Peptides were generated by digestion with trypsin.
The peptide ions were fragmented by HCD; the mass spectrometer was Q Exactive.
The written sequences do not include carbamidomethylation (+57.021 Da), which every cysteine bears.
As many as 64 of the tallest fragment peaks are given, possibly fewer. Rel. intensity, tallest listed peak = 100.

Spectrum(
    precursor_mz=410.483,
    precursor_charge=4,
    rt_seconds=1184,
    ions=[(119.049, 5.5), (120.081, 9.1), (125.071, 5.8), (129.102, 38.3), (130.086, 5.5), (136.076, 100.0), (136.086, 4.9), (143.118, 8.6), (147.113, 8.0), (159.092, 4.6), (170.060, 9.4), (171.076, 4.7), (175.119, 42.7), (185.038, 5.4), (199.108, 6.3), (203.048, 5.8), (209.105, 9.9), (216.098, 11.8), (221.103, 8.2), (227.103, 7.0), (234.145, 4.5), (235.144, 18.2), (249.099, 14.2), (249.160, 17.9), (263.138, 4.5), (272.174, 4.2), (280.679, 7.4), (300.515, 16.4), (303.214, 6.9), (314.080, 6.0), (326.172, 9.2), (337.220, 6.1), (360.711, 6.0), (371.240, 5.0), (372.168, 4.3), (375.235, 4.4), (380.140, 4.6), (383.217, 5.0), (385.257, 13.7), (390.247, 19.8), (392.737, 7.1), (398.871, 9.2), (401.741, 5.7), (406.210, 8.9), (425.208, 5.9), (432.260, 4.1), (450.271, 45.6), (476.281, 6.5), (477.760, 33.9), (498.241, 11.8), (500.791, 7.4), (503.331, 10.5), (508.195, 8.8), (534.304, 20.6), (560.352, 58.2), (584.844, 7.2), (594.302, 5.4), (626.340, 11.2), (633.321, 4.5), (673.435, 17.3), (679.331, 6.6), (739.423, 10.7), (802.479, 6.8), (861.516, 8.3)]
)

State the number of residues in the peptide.
15 residues long.

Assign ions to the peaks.
* 175.119 = y1
* 303.214 = y2
* 390.247 = y3
* 503.331 = y4
* 560.352 = y5
* 280.679 = y5^2+
* 673.435 = y6
* 337.220 = y6^2+
* 861.516 = y8
* 584.844 = y11^2+
* 263.138 = b2
* 679.331 = b6
* 235.144 = a2
* 372.168 = int YAH
* 136.076 = immonium Y

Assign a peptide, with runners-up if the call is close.
VYAHHAVSTLGISKR
Match confidence: 99%
Probably mixed in: YLSQLKDAHR (3+), giving y3 383.217, y4 498.241, y5 626.340, y6 739.423